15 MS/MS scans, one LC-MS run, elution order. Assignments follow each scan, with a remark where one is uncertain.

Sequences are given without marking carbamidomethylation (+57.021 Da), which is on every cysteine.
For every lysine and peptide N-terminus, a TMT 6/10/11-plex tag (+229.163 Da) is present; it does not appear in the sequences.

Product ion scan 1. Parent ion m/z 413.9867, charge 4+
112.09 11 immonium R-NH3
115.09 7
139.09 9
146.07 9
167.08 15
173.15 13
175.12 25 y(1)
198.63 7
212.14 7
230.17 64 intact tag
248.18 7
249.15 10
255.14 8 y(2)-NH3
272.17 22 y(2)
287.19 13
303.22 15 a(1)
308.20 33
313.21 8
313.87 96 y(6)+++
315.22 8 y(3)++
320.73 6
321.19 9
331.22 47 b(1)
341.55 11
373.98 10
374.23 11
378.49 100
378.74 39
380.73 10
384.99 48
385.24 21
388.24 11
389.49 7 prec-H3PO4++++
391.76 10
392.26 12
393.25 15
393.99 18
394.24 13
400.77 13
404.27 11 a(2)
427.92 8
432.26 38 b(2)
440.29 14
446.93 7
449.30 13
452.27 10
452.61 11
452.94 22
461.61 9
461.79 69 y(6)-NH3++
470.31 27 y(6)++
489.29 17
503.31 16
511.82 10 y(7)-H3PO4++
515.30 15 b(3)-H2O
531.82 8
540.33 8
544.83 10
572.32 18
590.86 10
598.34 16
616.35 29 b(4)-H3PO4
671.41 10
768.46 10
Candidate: TTTT(ph)PGRKPR [0.95]; alternatively TTT(ph)TPGRKPR [0.05]

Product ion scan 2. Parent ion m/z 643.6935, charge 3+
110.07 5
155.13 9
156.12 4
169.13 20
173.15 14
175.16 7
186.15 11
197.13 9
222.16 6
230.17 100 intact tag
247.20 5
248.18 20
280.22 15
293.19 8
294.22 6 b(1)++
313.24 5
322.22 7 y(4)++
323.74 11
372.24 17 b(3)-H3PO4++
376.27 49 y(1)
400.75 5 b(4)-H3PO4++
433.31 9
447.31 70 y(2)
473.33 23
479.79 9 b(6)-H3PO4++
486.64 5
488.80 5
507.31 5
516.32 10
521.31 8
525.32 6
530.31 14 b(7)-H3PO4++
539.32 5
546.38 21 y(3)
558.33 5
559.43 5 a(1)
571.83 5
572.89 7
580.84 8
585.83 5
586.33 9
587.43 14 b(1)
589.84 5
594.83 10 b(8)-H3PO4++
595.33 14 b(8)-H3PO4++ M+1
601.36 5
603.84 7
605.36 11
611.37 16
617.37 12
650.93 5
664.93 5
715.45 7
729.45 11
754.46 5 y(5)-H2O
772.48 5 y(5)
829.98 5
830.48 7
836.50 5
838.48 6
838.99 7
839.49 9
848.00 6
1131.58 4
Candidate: KSS(ph)GTGTEPVAK [0.80]; alternatively KS(ph)SGTGTEPVAK [0.20]

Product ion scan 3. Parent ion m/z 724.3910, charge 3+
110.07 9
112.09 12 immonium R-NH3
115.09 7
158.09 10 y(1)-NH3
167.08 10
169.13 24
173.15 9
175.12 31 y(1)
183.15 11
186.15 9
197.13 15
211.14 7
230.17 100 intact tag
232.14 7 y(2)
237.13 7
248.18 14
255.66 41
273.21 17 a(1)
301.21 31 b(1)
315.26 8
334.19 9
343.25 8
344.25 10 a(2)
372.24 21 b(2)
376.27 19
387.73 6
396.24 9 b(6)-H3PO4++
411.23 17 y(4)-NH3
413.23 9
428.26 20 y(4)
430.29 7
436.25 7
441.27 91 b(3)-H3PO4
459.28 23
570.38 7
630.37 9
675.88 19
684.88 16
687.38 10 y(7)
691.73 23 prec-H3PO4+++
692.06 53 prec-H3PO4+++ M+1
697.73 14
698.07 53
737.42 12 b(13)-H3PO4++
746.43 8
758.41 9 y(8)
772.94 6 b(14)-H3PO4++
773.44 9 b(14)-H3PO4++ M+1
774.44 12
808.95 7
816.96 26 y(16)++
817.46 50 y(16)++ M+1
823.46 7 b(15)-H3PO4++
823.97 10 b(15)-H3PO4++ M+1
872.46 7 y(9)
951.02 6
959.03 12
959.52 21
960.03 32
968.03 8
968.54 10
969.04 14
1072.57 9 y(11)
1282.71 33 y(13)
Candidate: AAS(ph)PPRPLLSNASATPVGR [0.99]

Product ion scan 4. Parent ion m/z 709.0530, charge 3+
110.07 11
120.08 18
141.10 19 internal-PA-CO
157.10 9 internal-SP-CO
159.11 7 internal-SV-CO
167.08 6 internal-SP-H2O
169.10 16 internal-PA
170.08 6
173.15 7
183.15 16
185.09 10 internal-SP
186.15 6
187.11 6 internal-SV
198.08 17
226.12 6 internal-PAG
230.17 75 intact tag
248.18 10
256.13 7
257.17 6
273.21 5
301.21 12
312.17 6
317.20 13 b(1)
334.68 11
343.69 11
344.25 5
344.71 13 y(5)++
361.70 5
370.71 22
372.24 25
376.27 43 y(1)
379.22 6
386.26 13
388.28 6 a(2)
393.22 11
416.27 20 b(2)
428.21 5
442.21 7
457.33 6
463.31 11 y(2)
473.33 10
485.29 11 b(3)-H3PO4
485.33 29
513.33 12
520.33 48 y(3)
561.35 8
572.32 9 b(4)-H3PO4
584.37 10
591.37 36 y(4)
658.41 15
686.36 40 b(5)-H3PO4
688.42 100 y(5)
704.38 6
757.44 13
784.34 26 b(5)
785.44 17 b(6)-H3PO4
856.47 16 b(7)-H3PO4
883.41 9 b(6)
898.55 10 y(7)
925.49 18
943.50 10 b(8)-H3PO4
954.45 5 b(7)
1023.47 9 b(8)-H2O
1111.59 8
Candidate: SVS(ph)SNVASVSPIPAGSK [0.60]; alternatively SVSS(ph)NVASVSPIPAGSK [0.30]

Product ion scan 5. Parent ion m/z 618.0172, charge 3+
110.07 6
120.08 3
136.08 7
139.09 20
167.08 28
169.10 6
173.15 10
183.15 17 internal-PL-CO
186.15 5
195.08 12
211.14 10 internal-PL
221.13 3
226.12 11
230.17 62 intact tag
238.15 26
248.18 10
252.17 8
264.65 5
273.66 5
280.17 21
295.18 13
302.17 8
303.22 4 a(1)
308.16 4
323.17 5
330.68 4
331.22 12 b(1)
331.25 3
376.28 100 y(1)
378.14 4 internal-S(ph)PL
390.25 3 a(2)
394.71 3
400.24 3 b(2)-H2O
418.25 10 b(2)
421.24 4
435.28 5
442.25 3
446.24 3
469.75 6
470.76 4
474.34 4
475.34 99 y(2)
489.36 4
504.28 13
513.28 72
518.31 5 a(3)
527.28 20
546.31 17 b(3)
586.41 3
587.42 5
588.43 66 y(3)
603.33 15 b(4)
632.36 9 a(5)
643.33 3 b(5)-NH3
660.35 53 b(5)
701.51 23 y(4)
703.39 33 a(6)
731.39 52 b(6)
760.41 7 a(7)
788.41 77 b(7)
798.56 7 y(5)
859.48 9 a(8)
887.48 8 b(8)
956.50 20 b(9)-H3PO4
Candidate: TSQGGAGVS(ph)PLLVK [0.99]

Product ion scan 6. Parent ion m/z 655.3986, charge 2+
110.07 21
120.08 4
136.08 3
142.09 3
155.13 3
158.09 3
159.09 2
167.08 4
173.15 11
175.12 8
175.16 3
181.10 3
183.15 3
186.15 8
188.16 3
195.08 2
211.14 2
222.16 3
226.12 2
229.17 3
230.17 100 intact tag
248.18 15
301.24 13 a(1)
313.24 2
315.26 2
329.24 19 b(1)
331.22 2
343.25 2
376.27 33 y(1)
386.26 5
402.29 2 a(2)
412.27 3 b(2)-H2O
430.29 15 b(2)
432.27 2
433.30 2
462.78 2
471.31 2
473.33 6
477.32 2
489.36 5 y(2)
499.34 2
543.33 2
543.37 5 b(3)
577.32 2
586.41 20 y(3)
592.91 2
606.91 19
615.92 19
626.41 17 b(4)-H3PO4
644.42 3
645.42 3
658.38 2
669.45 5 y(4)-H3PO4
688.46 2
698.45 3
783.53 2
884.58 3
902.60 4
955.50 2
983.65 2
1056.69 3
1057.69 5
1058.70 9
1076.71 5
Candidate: VTLT(ph)PLK [0.99]

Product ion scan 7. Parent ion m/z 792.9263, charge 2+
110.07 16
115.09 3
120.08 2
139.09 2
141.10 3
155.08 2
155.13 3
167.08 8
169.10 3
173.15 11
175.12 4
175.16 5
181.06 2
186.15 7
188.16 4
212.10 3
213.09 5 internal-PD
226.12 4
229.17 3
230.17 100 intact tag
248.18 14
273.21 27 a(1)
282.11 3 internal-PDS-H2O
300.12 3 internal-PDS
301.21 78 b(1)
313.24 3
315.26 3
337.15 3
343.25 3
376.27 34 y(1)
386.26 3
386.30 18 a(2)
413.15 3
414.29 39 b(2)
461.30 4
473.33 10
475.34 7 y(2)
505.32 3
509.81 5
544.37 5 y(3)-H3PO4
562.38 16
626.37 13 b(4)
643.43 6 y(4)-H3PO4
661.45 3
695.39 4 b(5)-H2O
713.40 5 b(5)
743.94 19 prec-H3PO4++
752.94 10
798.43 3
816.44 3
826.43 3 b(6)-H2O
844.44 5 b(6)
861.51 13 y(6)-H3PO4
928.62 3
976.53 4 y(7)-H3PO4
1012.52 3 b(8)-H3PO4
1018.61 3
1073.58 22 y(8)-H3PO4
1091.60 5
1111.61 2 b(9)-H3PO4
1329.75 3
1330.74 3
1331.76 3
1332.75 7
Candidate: ALPDSMVS(ph)VK [0.95]

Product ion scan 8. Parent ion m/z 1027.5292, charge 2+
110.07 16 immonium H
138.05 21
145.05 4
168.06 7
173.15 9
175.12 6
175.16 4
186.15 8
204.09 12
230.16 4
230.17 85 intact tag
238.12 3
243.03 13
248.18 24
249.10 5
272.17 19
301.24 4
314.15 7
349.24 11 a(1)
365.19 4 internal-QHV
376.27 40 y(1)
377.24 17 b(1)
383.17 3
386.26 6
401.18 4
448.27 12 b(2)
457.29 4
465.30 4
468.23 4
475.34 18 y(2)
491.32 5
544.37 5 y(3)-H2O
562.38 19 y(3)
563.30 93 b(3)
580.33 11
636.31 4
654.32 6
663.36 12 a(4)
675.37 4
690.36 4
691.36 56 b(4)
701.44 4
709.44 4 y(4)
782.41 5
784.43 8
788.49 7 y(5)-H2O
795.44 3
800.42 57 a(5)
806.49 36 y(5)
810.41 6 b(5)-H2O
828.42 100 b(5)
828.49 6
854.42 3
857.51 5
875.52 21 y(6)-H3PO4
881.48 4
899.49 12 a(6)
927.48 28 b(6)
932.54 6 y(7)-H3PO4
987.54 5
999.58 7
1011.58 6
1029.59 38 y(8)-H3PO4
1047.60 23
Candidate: FADQHVPGS(ph)PFSVK [0.99]

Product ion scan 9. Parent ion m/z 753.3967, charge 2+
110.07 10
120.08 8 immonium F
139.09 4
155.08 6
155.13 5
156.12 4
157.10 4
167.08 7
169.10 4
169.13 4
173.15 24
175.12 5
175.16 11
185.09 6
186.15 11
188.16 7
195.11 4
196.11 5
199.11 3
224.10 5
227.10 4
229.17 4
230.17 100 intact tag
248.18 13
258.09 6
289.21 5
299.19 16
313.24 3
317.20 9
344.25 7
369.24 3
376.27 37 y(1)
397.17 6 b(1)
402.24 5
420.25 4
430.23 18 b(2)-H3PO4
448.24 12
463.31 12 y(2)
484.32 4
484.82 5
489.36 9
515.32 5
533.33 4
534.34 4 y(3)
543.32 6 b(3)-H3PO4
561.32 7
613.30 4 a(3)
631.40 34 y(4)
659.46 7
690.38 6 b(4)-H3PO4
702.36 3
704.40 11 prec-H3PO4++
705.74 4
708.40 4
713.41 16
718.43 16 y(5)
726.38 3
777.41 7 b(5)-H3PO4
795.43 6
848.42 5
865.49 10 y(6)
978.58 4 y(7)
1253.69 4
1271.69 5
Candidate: S(ph)MIFSPASK [0.99]

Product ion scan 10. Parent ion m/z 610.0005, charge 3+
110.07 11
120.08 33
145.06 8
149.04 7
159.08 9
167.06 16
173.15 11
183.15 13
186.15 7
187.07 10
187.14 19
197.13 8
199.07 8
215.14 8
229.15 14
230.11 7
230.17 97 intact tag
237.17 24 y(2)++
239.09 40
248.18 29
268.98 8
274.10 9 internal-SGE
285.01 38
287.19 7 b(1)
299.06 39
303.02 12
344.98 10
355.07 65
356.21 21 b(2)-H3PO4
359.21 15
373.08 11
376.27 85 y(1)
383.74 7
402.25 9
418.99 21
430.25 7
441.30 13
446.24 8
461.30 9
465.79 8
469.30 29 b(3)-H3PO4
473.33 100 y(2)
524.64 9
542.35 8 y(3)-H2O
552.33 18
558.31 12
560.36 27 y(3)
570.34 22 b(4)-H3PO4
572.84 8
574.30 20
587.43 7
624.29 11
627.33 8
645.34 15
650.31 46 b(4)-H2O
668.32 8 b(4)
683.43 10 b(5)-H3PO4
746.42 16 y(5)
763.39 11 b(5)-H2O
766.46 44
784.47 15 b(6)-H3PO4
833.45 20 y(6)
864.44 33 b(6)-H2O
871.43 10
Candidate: GS(ph)LTLTISGESPK [0.99]

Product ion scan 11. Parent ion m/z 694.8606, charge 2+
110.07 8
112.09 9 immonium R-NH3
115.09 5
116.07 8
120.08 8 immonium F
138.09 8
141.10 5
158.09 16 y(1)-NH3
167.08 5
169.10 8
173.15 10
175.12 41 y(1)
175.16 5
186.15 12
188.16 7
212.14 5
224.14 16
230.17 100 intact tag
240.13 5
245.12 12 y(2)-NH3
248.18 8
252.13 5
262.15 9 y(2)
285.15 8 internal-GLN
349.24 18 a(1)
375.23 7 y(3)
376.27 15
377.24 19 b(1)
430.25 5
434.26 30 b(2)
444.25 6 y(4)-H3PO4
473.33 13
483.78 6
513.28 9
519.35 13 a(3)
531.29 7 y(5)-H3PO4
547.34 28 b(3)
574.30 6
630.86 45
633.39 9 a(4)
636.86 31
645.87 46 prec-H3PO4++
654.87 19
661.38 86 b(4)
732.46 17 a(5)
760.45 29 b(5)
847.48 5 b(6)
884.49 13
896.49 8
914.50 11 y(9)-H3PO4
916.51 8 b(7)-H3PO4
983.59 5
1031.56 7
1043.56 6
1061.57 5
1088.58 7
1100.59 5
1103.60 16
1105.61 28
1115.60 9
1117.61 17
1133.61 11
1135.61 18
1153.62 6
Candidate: FGLNVSS(ph)ISR [0.98]

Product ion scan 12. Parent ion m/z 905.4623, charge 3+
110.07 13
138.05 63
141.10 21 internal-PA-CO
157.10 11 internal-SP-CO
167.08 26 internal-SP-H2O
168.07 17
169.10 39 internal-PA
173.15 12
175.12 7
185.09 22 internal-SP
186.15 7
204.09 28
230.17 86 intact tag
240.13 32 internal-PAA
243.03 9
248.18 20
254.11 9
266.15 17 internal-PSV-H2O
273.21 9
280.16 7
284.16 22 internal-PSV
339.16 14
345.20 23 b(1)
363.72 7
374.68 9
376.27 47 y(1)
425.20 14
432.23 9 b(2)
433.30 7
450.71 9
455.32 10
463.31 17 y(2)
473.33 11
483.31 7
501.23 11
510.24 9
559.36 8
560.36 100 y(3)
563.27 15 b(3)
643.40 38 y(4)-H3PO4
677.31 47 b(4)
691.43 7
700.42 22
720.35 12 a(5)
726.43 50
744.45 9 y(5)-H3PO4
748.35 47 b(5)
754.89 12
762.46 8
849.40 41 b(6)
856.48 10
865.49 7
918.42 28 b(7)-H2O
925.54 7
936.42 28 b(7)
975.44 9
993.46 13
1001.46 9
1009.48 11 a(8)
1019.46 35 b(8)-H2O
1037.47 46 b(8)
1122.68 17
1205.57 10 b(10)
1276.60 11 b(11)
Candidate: DSMNATSTPAALSPSVLTT(ph)PSK [0.90]; alternatively DSMNATSTPAALS(ph)PSVLTTPSK [0.05]

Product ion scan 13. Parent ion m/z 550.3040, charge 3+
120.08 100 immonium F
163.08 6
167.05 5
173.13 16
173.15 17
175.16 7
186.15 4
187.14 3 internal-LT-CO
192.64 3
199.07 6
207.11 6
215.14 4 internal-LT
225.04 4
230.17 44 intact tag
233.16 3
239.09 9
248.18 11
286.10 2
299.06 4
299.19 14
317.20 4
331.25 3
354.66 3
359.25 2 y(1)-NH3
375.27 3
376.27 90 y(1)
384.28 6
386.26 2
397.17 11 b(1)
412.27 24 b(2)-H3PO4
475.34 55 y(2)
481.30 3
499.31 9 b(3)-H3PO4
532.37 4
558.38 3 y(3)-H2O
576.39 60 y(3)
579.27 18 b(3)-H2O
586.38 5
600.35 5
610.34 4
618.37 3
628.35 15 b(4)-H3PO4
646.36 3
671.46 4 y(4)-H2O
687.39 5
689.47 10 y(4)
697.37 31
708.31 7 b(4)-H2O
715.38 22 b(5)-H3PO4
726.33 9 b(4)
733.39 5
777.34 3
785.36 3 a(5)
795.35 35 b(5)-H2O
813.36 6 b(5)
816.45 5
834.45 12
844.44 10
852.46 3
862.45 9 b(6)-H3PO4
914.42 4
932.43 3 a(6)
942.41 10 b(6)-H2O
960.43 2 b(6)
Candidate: S(ph)ISESFLTVK [0.98]

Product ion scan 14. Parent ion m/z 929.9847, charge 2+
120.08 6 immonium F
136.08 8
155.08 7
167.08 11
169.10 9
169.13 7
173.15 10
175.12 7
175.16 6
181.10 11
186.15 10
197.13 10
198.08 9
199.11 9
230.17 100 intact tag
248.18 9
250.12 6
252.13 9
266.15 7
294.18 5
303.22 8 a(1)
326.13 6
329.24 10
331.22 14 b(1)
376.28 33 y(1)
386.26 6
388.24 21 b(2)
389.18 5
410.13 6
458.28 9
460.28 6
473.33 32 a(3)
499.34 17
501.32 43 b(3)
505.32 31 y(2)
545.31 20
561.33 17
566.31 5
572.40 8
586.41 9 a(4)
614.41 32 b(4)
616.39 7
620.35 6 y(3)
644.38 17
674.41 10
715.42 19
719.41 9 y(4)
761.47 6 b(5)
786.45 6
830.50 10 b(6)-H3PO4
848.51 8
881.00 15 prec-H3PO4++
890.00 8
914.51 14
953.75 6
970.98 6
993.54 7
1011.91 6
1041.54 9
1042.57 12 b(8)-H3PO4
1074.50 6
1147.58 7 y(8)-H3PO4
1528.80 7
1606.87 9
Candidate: TGLLFS(ph)PDVDEK [0.99]

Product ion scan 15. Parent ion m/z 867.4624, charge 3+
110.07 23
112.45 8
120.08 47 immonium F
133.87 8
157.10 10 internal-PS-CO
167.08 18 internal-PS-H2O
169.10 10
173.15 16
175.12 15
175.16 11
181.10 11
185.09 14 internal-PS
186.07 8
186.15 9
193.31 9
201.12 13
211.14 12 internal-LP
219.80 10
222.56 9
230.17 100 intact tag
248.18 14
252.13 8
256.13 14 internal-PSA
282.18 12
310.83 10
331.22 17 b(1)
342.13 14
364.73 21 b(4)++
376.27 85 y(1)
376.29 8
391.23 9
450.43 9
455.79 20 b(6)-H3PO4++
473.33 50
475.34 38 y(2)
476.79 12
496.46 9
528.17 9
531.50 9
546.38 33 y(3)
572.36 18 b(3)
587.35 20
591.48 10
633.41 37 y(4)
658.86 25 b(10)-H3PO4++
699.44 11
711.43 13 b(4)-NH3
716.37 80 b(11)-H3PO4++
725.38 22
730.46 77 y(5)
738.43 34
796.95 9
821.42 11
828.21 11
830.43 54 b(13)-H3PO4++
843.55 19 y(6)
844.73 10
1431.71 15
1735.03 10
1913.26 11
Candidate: TLQRLS(ph)SGFDDIDLPSAVK [0.90]; alternatively TLQRLSS(ph)GFDDIDLPSAVK [0.05]

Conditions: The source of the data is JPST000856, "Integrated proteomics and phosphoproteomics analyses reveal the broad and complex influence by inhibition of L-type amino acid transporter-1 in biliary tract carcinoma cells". Organism: Homo sapiens. Sample conditions: strain: HuCCT1; material: biliary tract cancer cells; extract: IMAC phosphopeptide enrichment. Peptides were generated by digestion with trypsin. Mass spectrometer used: Q Exactive.